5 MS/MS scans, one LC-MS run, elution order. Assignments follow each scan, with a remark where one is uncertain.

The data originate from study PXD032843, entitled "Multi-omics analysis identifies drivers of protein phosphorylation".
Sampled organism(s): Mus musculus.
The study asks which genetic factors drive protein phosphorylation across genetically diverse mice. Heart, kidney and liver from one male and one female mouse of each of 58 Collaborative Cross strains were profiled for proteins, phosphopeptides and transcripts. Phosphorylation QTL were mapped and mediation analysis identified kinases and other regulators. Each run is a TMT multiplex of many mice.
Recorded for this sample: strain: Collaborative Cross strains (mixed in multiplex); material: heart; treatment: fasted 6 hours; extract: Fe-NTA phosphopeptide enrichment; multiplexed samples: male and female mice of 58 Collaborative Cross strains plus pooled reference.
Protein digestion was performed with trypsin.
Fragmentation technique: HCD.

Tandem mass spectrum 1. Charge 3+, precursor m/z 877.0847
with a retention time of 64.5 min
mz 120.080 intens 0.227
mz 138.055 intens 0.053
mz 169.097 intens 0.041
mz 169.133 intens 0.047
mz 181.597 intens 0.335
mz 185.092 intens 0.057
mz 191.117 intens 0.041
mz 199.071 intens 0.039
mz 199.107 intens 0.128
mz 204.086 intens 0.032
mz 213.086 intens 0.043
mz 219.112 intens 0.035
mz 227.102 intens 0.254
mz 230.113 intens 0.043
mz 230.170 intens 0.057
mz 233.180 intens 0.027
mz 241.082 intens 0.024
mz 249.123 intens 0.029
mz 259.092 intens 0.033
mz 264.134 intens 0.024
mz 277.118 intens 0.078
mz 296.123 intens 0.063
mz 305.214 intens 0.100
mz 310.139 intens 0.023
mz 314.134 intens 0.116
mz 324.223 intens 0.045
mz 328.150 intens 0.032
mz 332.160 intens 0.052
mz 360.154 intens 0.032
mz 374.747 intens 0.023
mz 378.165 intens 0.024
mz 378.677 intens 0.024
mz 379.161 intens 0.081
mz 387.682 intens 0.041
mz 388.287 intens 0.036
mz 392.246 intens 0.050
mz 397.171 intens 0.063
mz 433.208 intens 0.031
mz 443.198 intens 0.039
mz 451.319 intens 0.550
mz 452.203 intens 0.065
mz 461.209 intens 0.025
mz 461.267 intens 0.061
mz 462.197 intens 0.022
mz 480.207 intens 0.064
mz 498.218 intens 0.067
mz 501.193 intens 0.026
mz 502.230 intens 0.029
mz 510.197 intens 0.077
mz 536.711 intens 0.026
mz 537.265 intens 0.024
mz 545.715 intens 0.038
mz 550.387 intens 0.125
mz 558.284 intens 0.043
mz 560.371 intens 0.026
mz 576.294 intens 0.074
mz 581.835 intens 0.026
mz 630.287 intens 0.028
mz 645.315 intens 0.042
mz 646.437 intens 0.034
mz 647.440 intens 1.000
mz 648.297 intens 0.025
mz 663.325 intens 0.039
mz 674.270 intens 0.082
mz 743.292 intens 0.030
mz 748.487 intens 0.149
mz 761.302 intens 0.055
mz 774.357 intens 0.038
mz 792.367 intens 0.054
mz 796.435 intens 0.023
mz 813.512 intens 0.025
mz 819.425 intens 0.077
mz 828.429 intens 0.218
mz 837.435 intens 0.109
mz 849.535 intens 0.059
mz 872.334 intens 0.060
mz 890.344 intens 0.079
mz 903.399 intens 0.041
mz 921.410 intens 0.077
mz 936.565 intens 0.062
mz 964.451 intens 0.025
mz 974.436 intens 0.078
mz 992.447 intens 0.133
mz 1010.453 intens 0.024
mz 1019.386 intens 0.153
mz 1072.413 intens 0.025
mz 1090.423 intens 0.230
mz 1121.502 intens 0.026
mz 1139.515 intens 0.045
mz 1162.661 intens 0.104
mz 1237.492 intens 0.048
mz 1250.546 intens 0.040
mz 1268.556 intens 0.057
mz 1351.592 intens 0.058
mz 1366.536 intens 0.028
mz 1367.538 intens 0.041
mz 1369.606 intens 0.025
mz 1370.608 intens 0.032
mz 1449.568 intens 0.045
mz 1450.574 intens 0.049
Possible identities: {"(+304.21)-SS(+79.97)DSEEAFETPESTTPVK(+304.21)": "95%"}
PTMs: a TMTpro tag on the N-terminus, phosphorylation on S2 and a TMTpro tag on K18
Peak labels: F immonium (120.080), AF-CO internal (191.117), TP internal (199.107), AF internal (219.112), PE internal (227.102), EE-H2O internal (241.082), FE-CO internal (249.123), EE internal (259.092), FE internal (277.118), PES-H2O internal (296.123), cleaved tag (305.214), ETP-H2O internal (310.139), PES internal (314.134), y3(2+) (324.223), ETP internal (328.150), FET-H2O internal (360.154), y4(2+) (374.747), FET internal (378.165), b1 (392.246), y1 (451.319), b2-H3PO4 (461.267), y2 (550.387), b3-H3PO4 (576.294), y8(2+) (581.835), y3 (647.440), b4-H3PO4 (663.325), b3 (674.270), b4-H2O (743.292), y4 (748.487), b4 (761.302), b5-H3PO4 (792.367), y5 (849.535), b5-H2O (872.334), b5 (890.344), b6-H3PO4 (921.410), y6 (936.565), b7-H3PO4 (992.447), b6 (1019.386), b7-H2O (1072.413), b7 (1090.423), b8-H3PO4 (1139.515), y8 (1162.661), b8 (1237.492), b9-H3PO4 (1268.556), b9 (1366.536), b9 iso1 (1367.538), b10-H3PO4 (1369.606), b10-H3PO4 iso1 (1370.608), b10-H2O (1449.568), b10-H2O iso1 (1450.574)

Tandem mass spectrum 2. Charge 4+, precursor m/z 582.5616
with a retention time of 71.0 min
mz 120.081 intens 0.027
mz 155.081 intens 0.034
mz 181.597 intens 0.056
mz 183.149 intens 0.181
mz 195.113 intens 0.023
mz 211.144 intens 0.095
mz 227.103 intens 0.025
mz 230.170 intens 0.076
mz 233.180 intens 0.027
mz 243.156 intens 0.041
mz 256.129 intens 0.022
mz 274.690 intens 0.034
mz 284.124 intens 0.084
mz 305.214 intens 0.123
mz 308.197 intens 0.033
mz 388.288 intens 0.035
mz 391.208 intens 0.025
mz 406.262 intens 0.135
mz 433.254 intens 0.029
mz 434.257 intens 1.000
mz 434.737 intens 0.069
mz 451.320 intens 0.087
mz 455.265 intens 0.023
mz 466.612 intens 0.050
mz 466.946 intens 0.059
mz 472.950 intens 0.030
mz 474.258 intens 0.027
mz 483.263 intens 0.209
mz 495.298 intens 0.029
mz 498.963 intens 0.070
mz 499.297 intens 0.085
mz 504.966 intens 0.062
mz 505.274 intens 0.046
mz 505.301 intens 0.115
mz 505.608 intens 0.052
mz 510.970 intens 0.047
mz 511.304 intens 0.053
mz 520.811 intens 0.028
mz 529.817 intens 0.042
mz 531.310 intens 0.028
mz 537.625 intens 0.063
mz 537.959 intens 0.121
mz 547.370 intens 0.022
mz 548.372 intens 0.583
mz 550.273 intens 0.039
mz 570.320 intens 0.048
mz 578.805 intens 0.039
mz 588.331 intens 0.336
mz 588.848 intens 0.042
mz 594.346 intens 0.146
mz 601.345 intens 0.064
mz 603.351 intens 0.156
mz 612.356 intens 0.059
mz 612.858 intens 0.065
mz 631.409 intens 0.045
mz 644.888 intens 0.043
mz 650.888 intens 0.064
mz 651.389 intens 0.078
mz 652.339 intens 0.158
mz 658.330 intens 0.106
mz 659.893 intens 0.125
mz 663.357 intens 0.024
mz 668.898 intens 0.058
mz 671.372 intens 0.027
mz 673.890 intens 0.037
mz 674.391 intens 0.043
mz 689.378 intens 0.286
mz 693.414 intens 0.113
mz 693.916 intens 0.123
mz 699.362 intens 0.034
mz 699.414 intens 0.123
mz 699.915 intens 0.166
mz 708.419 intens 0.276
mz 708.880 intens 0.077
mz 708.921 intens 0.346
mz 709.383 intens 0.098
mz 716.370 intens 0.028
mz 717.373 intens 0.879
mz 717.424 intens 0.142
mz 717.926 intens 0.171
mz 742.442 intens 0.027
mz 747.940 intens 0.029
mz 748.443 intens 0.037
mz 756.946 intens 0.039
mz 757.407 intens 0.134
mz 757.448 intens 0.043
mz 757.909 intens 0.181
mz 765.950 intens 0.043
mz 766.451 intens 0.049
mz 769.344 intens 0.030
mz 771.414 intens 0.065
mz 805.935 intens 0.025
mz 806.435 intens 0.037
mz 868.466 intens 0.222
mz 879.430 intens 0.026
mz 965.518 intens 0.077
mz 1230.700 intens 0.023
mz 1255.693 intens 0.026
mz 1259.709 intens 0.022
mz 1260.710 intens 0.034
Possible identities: {"(+304.21)-EPGEPPLFSRPST(+79.97)PK(+304.21)": "80%", "(+304.21)-EPGEPPLFS(+79.97)RPSTPK(+304.21)": "10%", "(+304.21)-EPGEPPLFSRPS(+79.97)TPK(+304.21)": "10%"}
These differ only in where the modification sits.
Peak labels, taking the likeliest candidate: F immonium (120.081), PG internal (155.081), PL-CO internal (183.149), PP internal (195.113), PL internal (211.144), EP internal (227.103), y2(2+) (274.690), PGE internal (284.124), cleaved tag (305.214), PPL internal (308.197), FSR internal (391.208), a1 (406.262), b1 (434.257), y1 (451.320), PPLF internal (455.265), y10(3+) (505.274), y10(3+) iso1 (505.608), y7-H3PO4(2+) (529.817), b2 (531.310), y11(3+) (537.625), y11(3+) iso1 (537.959), y2 (548.372), b3-H2O (570.320), y7(2+) (578.805), b3 (588.331), PLFSR internal (601.345), y8-H3PO4(2+) (603.351), y3-H3PO4 (631.409), y8(2+) (652.339), y9-H3PO4(2+) (659.893), a4 (689.378), b4-H2O (699.362), y10-H3PO4(2+) (708.419), y9(2+) (708.880), y10-H3PO4(2+) iso1 (708.921), y9(2+) iso1 (709.383), b4 (717.373), y11-H3PO4(2+) (756.946), y10(2+) (757.407), y11-H3PO4(2+) iso1 (757.448), y10(2+) iso1 (757.909), y11(2+) (805.935), y11(2+) iso1 (806.435)

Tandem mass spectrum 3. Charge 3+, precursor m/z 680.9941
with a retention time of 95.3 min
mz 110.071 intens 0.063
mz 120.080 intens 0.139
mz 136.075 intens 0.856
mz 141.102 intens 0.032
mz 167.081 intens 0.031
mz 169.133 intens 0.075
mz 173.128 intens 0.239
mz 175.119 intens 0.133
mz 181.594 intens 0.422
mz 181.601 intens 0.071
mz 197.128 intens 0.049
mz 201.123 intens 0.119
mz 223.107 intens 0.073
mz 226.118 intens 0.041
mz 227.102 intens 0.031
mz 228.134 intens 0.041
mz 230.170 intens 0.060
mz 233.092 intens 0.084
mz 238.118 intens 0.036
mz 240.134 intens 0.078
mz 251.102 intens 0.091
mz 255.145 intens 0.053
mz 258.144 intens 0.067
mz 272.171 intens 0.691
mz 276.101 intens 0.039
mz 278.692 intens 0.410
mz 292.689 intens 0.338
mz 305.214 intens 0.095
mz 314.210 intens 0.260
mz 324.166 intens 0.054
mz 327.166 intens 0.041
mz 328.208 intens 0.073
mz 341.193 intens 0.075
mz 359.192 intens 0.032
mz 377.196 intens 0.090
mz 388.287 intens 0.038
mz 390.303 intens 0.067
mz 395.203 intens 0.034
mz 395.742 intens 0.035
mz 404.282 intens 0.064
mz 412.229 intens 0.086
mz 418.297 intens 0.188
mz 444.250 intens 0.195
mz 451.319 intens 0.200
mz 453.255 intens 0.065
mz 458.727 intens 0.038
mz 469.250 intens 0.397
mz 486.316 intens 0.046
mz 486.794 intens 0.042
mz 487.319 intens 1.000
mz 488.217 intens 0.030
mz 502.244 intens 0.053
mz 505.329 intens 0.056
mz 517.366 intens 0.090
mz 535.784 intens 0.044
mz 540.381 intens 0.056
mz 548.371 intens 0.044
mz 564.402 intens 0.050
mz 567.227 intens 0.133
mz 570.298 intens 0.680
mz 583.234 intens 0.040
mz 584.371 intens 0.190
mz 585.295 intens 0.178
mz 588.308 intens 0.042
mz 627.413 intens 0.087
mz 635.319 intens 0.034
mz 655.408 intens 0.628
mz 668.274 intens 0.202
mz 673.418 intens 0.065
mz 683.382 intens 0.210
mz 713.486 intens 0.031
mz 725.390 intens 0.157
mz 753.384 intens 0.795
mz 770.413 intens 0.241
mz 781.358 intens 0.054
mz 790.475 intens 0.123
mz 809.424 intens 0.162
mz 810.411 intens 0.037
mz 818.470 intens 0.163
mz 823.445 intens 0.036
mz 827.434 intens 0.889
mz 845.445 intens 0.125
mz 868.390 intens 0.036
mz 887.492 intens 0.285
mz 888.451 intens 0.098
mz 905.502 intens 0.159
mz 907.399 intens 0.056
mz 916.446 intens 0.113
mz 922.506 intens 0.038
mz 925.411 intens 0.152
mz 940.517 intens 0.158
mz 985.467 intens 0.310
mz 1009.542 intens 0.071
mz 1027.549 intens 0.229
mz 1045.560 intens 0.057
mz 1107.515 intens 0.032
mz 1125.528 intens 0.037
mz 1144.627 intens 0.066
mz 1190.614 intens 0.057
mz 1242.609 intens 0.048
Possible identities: {"(+304.21)-LS(+79.97)PAYSLGSLTGAS(+79.97)PR": "99%"}
PTMs: a TMTpro tag on the N-terminus, phosphorylation on S2 and phosphorylation on S14
Peak labels: Y immonium (136.075), SL-CO internal (173.128), y1 (175.119), SL internal (201.123), YS-CO internal (223.107), YS-H2O internal (233.092), SLG-H2O internal (240.134), YS internal (251.102), y2-NH3 (255.145), SLG internal (258.144), y2 (272.171), cleaved tag (305.214), y3-H3PO4 (341.193), GSLT internal (359.192), a1 (390.303), y4-H3PO4 (412.229), b1 (418.297), y5-H3PO4 (469.250), b2-H3PO4 (487.319), y5 (567.227), y6-H3PO4 (570.298), b3-H3PO4 (584.371), b2 (585.295), b4-H3PO4 (655.408), y6 (668.274), y7-H3PO4 (683.382), a4 (725.390), b4 (753.384), y8-H3PO4 (770.413), y7 (781.358), b5-H3PO4 (818.470), y9-H3PO4 (827.434), y8 (868.390), a5 (888.451), b6-H3PO4 (905.502), y9-H2O (907.399), b5 (916.446), y9 (925.411), y10-H3PO4 (940.517), b6-H2O (985.467), y11-H3PO4 (1027.549), y11-H2O (1107.515), y11 (1125.528), y12-H3PO4 (1190.614), b9-H2O (1242.609)

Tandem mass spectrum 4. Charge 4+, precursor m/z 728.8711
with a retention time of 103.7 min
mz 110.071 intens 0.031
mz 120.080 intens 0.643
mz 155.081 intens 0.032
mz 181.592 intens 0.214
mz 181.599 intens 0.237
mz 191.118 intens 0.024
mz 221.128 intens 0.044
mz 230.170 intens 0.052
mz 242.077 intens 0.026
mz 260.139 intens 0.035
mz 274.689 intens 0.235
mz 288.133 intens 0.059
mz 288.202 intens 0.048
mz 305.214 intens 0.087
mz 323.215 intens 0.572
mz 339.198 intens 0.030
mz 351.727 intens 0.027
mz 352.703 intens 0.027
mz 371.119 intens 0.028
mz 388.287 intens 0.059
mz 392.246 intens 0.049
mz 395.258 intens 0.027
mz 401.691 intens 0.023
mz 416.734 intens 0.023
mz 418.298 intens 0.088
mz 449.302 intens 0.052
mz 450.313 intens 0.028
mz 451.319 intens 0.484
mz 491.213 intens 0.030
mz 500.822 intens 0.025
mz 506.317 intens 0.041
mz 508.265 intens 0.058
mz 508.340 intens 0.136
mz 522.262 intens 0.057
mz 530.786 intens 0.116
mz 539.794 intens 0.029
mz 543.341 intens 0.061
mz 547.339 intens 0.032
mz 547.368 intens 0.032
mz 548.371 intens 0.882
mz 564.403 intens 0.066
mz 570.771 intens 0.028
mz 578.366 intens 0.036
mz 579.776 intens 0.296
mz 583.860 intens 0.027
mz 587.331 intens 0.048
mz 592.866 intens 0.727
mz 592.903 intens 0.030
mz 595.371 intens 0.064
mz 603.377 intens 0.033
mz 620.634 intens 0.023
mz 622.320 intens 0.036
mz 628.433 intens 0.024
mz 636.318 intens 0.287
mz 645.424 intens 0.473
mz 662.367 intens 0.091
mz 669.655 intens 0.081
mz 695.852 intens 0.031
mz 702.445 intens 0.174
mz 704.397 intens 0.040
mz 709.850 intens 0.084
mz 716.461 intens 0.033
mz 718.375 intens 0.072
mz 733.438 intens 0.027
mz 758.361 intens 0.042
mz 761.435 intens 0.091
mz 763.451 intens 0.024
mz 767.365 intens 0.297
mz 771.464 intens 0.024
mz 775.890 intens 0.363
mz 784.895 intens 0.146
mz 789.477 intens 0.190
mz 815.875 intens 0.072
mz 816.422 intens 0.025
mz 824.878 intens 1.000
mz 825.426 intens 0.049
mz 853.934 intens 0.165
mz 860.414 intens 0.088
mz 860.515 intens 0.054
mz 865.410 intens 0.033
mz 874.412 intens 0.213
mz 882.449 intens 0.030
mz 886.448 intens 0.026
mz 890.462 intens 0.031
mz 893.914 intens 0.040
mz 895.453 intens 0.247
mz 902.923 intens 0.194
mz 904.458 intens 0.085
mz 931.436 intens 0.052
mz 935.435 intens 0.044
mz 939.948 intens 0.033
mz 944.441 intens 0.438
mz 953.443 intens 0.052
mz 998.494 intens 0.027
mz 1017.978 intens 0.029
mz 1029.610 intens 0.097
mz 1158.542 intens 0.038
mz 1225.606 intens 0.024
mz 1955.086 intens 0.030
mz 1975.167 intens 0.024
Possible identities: {"(+304.21)-SS(+79.97)RSQLDLFDDVGTFASGPPK(+304.21)": "50%", "(+304.21)-SSRS(+79.97)QLDLFDDVGTFASGPPK(+304.21)": "45%"}
These differ only in where the modification sits.
Peak labels, taking the likeliest candidate: F immonium (120.080), GP internal (155.081), y2(2+) (274.689), cleaved tag (305.214), y3(2+) (323.215), y4(2+) (351.727), b4-H3PO4(2+) (352.703), b1 (392.246), b4(2+) (401.691), b5-H3PO4(2+) (416.734), y1 (451.319), DLFD internal (491.213), b6(2+) (522.262), b7-H3PO4(2+) (530.786), y2 (548.371), b7-H2O(2+) (570.771), b7(2+) (579.776), b8-H3PO4(2+) (587.331), b8(2+) (636.318), y3 (645.424), y4 (702.445), b4-H3PO4 (704.397), b9(2+) (709.850), b10-H3PO4(2+) (718.375), b10-H2O(2+) (758.361), b10(2+) (767.365), y5-H2O (771.464), b11-H3PO4(2+) (775.890), y5 (789.477), b11-H2O(2+) (815.875), b11(2+) (824.878), b12-H3PO4(2+) (825.426), b13-H3PO4(2+) (853.934), y6 (860.515), b12-H2O(2+) (865.410), b12(2+) (874.412), b13-H2O(2+) (893.914), b13(2+) (902.923), b14-H3PO4(2+) (904.458), b14-H2O(2+) (944.441), b14(2+) (953.443), b15-H2O(2+) (1017.978), b7 (1158.542)

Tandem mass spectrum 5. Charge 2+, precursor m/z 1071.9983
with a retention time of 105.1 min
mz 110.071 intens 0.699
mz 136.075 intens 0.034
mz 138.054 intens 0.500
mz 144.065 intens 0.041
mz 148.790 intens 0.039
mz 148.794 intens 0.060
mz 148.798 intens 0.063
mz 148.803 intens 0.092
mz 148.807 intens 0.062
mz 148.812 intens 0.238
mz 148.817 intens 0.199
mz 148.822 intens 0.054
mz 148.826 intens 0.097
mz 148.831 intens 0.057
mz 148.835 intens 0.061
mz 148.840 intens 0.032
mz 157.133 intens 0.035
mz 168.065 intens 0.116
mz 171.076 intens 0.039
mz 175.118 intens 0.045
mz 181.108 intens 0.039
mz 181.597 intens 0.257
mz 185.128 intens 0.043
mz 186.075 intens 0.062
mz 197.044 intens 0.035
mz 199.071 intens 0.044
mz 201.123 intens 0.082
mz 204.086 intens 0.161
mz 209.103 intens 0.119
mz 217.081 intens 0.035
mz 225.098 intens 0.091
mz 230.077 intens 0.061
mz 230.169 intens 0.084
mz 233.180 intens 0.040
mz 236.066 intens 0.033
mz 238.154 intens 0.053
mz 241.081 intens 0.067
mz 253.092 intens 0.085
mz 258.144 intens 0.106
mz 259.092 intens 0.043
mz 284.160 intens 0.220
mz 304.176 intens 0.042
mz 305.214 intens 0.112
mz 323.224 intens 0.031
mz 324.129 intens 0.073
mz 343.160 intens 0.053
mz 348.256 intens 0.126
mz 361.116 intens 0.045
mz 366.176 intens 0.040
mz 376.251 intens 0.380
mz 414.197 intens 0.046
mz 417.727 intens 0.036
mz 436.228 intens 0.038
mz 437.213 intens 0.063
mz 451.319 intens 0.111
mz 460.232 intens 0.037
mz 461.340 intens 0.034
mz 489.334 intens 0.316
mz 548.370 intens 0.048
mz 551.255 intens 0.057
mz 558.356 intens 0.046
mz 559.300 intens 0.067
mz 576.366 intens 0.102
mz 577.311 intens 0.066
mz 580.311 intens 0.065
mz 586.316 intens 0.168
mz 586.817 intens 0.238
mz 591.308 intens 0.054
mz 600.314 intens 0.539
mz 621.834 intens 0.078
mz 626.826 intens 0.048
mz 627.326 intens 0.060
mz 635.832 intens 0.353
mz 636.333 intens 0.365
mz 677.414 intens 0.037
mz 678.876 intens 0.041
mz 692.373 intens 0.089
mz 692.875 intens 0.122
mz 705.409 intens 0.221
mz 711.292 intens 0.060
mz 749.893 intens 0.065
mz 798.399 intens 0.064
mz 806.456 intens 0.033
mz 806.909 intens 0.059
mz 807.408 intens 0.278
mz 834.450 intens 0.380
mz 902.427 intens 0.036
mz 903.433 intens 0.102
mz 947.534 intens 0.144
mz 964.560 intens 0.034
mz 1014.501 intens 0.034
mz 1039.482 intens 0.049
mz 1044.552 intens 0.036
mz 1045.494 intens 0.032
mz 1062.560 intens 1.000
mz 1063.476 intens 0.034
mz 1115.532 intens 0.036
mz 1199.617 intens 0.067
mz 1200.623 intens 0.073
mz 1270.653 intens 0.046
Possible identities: {"(+304.21)-AISEELDHALNDMTS(+79.97)I": "60%", "(+304.21)-AISEELDHALNDMT(+79.97)SI": "35%"}
These differ only in where the modification sits.
Peak labels, taking the likeliest candidate: H immonium (110.071), AL-CO internal (157.133), HA-CO internal (181.108), AL internal (185.128), SE-H2O internal (199.071), y2-H3PO4 (201.123), HA internal (209.103), SE internal (217.081), DH-CO internal (225.098), ND internal (230.077), EE-H2O internal (241.081), DH internal (253.092), EE internal (259.092), cleaved tag (305.214), DHA internal (324.129), LND internal (343.160), a1 (348.256), NDM internal (361.116), LDH internal (366.176), b1 (376.251), ALND internal (414.197), HALN internal (436.228), LDHA internal (437.213), a2 (461.340), b2 (489.334), a3 (548.370), b3-H2O (558.356), b3 (576.366), b8-H2O(2+) (591.308), b8(2+) (600.314), b9-H2O(2+) (626.826), b9-H2O(2+) iso1 (627.326), b9(2+) (635.832), b9(2+) iso1 (636.333), a4 (677.414), b10(2+) (692.373), b10(2+) iso1 (692.875), b4 (705.409), b12-NH3(2+) (798.399), a5 (806.456), b12(2+) (806.909), b5 (834.450), b6 (947.534), b7-H2O (1044.552), b7 (1062.560), precursor-NH3(2+) (1063.476), b8 (1199.617), b8 iso1 (1200.623), b9 (1270.653)